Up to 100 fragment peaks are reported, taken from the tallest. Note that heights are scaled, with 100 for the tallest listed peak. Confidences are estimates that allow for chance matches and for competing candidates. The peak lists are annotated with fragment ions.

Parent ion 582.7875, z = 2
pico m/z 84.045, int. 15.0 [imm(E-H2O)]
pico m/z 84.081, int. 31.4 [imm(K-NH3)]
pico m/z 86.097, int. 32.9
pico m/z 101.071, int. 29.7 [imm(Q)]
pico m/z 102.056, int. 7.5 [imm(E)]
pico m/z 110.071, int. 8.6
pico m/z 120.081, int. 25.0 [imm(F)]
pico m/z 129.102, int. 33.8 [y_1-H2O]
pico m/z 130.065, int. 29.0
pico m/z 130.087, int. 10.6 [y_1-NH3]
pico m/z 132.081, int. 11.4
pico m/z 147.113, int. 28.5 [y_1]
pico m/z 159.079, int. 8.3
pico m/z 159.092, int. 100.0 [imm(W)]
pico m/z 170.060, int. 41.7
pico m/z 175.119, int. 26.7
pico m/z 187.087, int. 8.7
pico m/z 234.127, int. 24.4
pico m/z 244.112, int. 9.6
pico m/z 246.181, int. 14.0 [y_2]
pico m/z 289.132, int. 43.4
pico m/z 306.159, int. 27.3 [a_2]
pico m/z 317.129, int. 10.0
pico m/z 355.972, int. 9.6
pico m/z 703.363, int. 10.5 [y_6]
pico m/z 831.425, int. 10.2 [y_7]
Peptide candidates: {"WFQDNVEVK": 0.99}
Modified residues: none | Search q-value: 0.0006 | Measured neutral mass: 1163.560 Da | Order not fixed by the main ion series: W1-F2, D4-E7

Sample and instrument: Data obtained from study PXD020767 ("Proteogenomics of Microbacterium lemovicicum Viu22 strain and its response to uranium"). In terms of species, the sample is from Microbacterium sp. LEw-1055. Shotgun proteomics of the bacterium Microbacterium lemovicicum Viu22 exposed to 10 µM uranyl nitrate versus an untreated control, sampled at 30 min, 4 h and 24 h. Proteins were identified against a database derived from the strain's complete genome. Experimental condition: strain: Viu22. Proteolysis was carried out with trypsin. The instrument was Q Exactive HF.